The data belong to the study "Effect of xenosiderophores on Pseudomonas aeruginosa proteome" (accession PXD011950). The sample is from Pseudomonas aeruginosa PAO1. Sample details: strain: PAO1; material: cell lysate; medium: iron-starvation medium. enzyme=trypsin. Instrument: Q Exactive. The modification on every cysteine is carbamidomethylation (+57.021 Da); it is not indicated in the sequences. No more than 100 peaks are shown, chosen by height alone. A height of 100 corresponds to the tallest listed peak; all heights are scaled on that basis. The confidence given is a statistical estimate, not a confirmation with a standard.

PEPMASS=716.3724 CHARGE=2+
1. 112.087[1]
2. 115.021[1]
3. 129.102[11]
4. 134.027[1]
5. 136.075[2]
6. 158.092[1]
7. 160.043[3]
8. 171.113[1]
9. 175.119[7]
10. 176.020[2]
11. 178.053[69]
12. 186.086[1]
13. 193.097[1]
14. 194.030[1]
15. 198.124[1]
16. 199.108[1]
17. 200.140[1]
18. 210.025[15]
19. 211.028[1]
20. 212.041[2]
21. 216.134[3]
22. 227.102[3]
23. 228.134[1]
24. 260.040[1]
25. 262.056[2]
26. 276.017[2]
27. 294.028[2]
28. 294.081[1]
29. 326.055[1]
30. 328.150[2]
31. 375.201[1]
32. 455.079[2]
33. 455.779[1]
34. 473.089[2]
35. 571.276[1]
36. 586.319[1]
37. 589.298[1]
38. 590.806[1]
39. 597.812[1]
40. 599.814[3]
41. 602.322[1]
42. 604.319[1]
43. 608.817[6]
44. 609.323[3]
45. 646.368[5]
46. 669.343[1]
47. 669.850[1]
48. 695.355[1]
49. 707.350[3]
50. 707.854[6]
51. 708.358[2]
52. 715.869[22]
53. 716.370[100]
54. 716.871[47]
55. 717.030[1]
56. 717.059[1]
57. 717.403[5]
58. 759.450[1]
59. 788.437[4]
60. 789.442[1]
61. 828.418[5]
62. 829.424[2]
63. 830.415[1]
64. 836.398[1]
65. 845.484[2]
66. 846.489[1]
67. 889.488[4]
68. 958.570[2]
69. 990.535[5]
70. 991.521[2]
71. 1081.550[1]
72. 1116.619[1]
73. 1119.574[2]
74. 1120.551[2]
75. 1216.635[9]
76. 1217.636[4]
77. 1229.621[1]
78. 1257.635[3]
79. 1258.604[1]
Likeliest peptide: GYLNRPELNAER (90%)
Mods: none | Calculated mass: 1430.7266 Da | Protein: Probable non-ribosomal peptide synthetase (PA3327, Q9HYR8) | Residues: 801-812 | Taxon: Pseudomonas aeruginosa | Neutral mass: 1430.730 Da
Explained peaks: Imm-R-NH3 (112.087), Imm-Y (136.075), y1-NH3 (158.092), y1 (175.119), a2 (193.097), y3 (375.201), b5-H2O (586.319), y10-NH3++ (597.812), y5 (602.322), b5 (604.319), p-NH3++ (707.854), p-NH3++ M+1 (708.358), p++ (716.370), p++ M+1 (716.871), y7 (828.418), y7 M+1 (829.424), b7 (830.415), y9-NH3 (1081.550), a11 (1229.621), b11 (1257.635)